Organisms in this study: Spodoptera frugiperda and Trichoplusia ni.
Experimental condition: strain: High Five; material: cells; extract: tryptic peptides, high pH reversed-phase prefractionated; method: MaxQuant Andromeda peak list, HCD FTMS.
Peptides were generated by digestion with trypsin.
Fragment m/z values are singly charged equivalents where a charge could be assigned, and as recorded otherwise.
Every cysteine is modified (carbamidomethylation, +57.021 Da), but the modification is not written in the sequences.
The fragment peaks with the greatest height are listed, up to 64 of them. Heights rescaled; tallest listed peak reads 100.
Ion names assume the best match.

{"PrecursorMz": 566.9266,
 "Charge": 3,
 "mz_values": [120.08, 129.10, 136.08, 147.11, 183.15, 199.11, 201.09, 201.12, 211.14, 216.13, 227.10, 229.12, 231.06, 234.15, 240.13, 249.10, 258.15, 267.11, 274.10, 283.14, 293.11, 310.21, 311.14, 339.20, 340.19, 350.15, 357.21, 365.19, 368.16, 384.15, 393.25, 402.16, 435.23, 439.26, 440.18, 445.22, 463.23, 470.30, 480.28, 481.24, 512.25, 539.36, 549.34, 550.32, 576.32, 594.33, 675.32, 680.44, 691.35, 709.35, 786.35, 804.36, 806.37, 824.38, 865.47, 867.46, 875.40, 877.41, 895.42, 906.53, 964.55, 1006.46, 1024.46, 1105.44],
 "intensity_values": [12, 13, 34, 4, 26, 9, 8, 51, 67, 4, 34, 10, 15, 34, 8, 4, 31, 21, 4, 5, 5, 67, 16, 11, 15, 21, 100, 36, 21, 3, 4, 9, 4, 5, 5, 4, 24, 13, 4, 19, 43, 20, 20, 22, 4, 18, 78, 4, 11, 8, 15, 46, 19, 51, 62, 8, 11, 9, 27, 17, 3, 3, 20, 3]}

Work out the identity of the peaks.
675.32 = y5, 824.38 = b7, 201.12 = int(LD-CO), 804.36 = y6, 512.25 = y4, 365.19 = y3, 136.08 = imm Y, 234.15 = y2, 895.42 = b8, 463.23 = b4-H2O, 368.16 = b3, 350.15 = b3-H2O, 267.11 = b2, 1024.46 = b9, 806.37 = b7-H2O, 481.24 = b4, 594.33 = b5, 311.14 = int(YF), 786.35 = y6-H2O, 231.06 = int(DD), 129.10 = y1-H2O, 120.08 = imm F, 875.40 = y7, 229.12 = int(LD), 877.41 = b8-H2O, 201.09 = int(AE), 709.35 = b6, 293.11 = int(EY), 283.14 = int(YF-CO), 440.18 = int(EYF), 147.11 = y1, 216.13 = y2-H2O, 576.32 = b5-H2O, 249.10 = b2-H2O, 1006.46 = b9-H2O

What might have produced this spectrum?
EHTILDDAEYFMSK (confidence 99%)

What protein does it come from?
glycerol kinase (LOC118276660, A0A9R0F1L3, Spodoptera frugiperda), residues 637 to 650; it is shared, with other genes numbering 2.